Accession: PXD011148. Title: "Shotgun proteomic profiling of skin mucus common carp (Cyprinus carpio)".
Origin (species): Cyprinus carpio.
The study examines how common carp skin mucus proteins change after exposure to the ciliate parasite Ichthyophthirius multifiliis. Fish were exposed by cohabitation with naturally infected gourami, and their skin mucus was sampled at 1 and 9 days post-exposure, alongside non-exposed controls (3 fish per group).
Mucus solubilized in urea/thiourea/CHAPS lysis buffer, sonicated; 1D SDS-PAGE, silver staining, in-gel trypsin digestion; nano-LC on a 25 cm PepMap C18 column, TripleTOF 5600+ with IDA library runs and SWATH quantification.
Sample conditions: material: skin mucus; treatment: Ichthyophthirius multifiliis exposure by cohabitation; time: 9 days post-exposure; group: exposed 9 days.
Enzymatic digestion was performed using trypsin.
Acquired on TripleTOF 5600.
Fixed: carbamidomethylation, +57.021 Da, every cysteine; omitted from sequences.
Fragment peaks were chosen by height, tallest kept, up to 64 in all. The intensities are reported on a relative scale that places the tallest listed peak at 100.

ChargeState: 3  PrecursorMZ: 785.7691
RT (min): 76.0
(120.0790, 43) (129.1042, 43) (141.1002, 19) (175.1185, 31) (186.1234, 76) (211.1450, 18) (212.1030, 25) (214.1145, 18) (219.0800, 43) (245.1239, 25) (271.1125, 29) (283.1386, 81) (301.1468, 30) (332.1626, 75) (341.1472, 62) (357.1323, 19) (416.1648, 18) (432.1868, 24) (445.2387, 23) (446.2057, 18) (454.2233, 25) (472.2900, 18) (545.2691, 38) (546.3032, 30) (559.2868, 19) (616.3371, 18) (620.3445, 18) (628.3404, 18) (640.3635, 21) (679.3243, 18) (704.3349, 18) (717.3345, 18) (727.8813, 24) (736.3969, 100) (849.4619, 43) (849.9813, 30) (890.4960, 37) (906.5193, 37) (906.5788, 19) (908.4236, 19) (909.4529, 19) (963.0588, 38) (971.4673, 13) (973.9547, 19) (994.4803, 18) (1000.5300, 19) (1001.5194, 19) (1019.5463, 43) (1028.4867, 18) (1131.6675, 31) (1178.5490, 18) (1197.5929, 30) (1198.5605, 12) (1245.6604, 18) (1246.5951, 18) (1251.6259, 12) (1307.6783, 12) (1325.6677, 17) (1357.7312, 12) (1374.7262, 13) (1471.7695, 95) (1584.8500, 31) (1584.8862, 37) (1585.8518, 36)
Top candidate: NVSMLIILPNEIQDKTTGLQK [90%]
Chemical formula: C103H179N27O33S
Calculated monoisotopic mass: 2354.2879 Da
Precursor mass error: -1.0 ppm
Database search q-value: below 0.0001
Source protein: Serpin B6 (LOC122140051, A0A9Q9X9J7)
Protein positions: 281-301
Neutral mass: 2354.285 Da
Order not fixed by the main ion series: N1-V2, N10-Q13, D14-K21
Ions assigned:
890.4960,y8+
1374.7262,y12+
1471.7695,y13+ +P
736.3969,y13++
1584.8500,y14+ +L
849.4619,y15++ +I
214.1145,b2+ +NV
301.1468,b3+ +S
432.1868,b4+ +M
545.2691,b5+ +L
1000.5300,y9-H2O+
1001.5194,y9-NH3+
727.8813,y13-NH3++
1019.5463,y18-NH3++
283.1386,b3-H2O+
186.1234,a2+
332.1626,internal SML
454.2233,internal LPNE
1585.8518,y14+ isotope